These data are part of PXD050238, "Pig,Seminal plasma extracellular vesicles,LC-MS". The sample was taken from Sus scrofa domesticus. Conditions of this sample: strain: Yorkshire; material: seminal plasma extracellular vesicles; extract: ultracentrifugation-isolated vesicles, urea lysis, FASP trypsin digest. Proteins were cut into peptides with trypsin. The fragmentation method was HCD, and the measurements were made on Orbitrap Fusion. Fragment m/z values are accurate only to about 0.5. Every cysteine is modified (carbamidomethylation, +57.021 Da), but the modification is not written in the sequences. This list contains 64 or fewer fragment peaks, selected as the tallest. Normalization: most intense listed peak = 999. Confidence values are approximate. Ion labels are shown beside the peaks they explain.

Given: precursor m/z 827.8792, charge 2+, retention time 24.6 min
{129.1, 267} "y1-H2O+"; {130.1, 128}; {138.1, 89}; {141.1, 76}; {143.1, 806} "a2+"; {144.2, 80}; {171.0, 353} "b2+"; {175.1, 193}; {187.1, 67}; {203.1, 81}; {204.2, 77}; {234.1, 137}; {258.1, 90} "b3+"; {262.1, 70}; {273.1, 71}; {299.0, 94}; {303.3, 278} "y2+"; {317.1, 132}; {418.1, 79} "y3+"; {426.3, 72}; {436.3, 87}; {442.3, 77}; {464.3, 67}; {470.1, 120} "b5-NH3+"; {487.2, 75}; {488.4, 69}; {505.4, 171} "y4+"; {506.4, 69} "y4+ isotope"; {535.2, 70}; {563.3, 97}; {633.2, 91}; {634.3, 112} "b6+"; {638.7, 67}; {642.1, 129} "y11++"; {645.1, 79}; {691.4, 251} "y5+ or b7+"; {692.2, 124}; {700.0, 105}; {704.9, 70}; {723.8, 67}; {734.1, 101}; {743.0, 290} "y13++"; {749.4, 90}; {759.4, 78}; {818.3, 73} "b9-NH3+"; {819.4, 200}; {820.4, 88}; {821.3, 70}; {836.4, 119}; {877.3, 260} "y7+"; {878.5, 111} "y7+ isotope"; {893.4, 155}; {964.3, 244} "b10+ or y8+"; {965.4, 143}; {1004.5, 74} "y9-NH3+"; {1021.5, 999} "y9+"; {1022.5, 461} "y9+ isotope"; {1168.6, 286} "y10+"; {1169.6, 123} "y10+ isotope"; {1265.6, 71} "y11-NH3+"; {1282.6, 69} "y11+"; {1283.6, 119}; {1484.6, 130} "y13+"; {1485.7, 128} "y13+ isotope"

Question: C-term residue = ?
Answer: Lysine (K)

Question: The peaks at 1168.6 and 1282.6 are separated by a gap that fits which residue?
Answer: Measured gap 114.0 versus residue mass 114.0: a match to asparagine (N).

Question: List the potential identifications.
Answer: AVSDNFGSGEWSDRK
Conf.: 99%
Alternative assignments: nothing close

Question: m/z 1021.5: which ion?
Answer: m/z 1021.5: y9+, the last 9 residues (GSGEWSDRK), charge 1+.

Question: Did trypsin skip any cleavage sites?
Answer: Yes: after R14 (1 in all).

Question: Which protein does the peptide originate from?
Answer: Transmembrane BAX inhibitor motif containing 1 (TMBIM1, A0A8D1J0F0), residues 75 to 89 (not unique: other genes encoding it, 4).

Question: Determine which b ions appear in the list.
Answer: b2, b3 and b6.